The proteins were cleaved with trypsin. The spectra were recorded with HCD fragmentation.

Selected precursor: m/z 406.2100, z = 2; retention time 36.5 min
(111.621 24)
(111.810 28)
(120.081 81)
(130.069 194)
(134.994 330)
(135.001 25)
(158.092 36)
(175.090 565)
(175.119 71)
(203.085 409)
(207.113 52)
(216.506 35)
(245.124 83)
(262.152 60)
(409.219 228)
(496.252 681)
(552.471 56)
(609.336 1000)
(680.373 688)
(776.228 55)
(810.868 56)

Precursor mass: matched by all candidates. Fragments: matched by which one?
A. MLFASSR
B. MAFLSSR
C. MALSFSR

The answer is MALSFSR, option C. Matched b and y ions: 3 for A, 5 for B and 7 for C.

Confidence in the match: very high, 99%
Peaks accounted for: 120.081 (immonium F); 158.092 (y1-NH3); 175.090 (a2); 175.119 (y1); 203.085 (b2); 245.124 (y2-NH3); 262.152 (y2); 409.219 (y3); 496.252 (y4); 609.336 (y5); 680.373 (y6)